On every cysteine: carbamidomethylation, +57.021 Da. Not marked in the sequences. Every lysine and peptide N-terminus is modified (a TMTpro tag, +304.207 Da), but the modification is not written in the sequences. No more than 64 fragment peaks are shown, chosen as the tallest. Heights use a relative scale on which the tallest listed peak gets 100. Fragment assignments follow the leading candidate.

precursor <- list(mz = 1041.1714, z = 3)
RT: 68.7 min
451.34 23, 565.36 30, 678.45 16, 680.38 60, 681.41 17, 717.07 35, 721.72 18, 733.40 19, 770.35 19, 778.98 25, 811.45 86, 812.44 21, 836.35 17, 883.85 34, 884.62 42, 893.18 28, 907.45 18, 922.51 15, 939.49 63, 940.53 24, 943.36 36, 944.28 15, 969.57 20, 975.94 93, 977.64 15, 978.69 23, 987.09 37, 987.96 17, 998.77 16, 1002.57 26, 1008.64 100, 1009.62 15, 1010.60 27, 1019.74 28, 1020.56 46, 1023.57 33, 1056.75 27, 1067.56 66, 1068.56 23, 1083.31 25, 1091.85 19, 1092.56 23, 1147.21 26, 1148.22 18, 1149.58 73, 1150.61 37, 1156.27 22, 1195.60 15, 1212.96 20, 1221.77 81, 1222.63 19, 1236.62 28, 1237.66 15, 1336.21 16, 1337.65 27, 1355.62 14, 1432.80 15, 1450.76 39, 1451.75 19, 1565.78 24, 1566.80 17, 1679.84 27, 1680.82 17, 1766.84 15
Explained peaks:
ion	m/z
y1 +K	451.34
y2 +N	565.36
y3 +D	680.38
y4 +M	811.45
y5 +Q	939.49
y6 +A	1010.60
y7 +G	1067.56
y8 +Q	1195.60
y9 +C	1355.62
y9^2	678.45
y11^2 +NS	778.98
y12^2 +D	836.35
y13^2 +L	893.18
y14^2 +T	943.36
y15^2 +S	987.09
b4	733.40
b6 +SS	907.45
b7 +L	1020.56
b8 +E	1149.58
b9 +S	1236.62
b10 +T	1337.65
b11 +L	1450.76
b12 +D	1565.78
b13 +N	1679.84
b14 +S	1766.84
b14^2	883.85
b17^2 +CQG	1056.75
b19^2 +AQ	1156.27
b20^2 +M	1221.77
b22^2 +DN	1336.21
y5-NH3	922.51
b7-H2O	1002.57
b11-H2O	1432.80
b11-H2O^2	717.07
b19-H2O^2	1147.21
y3 isotope	681.41
y4 isotope	812.44
y5 isotope	940.53
y7 isotope	1068.56
b8 isotope	1150.61
b9 isotope	1237.66
b11 isotope	1451.75
b12 isotope	1566.80
b13 isotope	1680.82
First choice: EALDSSLESTLDNSCQGAQMDNK
Probability: 99%
Runners-up: n/a
Chemical formula: C114[13C]14H211N31[15N]4O50S2; Mass error: +2.8 ppm; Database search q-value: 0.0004; Source protein: Nuclear receptor coactivator 7 (NCOA7, Q8NI08); Position in protein: 604-626; Protein's organism: Homo sapiens; Precursor neutral mass: 3120.492 Da

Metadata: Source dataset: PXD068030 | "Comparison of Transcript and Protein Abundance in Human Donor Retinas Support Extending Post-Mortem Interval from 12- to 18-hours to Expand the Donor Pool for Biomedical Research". Sample: Homo sapiens. Sample conditions: material: retina (macular punch inferior to fovea); mixed in multiplex: post-mortem interval 12 h and 18 h, 7 donors; fraction: high pH fraction 20% acetonitrile. The peptides come from proteins digested with trypsin. The instrument was Orbitrap Eclipse, and the fragmentation method was CID. The fragment scans are low resolution (about ±0.5 m/z).